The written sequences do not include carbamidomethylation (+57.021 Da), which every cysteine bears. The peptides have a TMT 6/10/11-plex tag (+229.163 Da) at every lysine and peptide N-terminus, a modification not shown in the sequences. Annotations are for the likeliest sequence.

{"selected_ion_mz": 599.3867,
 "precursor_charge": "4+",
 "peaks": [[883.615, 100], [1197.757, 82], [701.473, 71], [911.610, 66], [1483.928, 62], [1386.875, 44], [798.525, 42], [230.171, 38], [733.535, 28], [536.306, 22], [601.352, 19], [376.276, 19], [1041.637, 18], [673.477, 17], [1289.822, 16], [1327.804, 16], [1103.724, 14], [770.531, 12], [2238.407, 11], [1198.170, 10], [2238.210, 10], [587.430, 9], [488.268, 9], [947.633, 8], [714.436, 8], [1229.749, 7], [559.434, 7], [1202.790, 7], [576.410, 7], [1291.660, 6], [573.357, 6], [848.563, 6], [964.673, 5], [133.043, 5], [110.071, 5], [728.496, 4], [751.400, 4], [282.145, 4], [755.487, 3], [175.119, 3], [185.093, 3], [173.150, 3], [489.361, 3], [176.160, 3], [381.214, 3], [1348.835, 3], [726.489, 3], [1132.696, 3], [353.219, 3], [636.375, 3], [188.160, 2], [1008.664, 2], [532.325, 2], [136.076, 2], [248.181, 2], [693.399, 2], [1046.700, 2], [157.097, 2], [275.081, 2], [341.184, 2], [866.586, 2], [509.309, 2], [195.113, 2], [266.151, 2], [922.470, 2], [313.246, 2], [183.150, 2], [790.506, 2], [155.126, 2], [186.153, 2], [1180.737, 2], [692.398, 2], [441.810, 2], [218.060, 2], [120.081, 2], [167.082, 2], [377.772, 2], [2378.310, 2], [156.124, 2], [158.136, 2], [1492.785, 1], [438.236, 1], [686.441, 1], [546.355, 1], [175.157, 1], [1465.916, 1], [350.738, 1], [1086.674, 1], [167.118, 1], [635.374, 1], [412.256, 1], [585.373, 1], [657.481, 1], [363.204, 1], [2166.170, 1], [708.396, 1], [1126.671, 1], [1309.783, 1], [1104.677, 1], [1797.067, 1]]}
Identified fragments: y(1) +K at 376.276, y(2) +K at 733.535, y(3) +D at 848.563, y(4) +V at 947.633, y(5) +V at 1046.700, y(6) +G at 1103.724, y(7) +V at 1202.790, y(8) +S at 1289.822, y(9) +P at 1386.875, y(10) +P at 1483.928, b(1) +K at 587.430, b(2) +N at 701.473, b(3) +P at 798.525, b(4) +L at 911.610, b(5) +P at 1008.664, b(9) at 1348.835, y(10)-H2O at 1465.916, a(1) at 559.434, a(2) at 673.477, a(3) at 770.531, a(4) at 883.615, internal-VG at 157.097, internal-PS-H2O at 167.082, internal-PP-CO at 167.118, internal-PS at 185.093, internal-PP at 195.113, internal-PPS at 282.145, internal-PSVG at 341.184, internal-PPSV at 381.214, internal-PPSVG at 438.236, whole tag at 230.171
Leading candidate: KNPLPPSVGVVDKK
Reliability: 99%
Alternative assignments: none in contention
Intensity explained: 63%
Cleavages seen: 13 of 13
Protein match: SERPINE1 mRNA-binding protein 1 (SERBP1, Q8NC51)
Species: Homo sapiens
Precursor neutral mass: 2393.518 Da
Order not shown by the fragments: none

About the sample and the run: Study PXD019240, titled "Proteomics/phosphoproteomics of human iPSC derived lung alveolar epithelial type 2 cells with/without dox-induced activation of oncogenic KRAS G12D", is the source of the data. The sample comes from Homo sapiens. Protein cleavage by trypsin. These spectra were measured on Q Exactive HF-X. The software merged each recognised isotope cluster into one peak at charge 1.